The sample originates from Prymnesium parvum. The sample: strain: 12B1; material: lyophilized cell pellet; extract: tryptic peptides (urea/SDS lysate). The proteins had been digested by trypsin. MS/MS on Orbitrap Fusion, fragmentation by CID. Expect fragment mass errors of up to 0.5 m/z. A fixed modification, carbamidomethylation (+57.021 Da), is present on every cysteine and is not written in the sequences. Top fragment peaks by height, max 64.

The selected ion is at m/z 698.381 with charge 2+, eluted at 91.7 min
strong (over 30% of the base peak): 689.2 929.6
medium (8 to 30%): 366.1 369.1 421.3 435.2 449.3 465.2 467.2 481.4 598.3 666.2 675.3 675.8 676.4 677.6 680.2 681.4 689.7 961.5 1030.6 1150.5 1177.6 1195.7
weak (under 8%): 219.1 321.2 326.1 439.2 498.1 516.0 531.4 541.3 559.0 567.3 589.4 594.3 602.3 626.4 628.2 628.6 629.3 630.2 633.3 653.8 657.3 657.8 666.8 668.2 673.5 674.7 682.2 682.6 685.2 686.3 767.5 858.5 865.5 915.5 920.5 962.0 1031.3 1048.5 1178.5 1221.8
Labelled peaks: 421.3 (y3); 435.2 (b4); 481.4 (y9²⁺); 598.3 (y11²⁺); 602.3 (y5-NH3); 633.3 (b6); 676.4 (y6); 689.2 (precursor-H2O²⁺); 858.5 (b9-H2O); 961.5 (y9); 1030.6 (y10-H2O); 1048.5 (y10); 1177.6 (y11-H2O); 1195.7 (y11)
Top candidate: VTFSPTSGVVVFR
P(correct): 99%
Close rivals: n/a
Elemental formula: C65H102N16O18
Bonds covered: 6 of 12
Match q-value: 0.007
From protein: K Homology domain-containing protein (AB1Y20_003563, A0AB34J7B5)
Organism: Prymnesium parvum
Measured neutral mass: 1394.747 Da
Order not fixed by the main ion series: V1-T2, P5-T6, G8-V10, V11-R13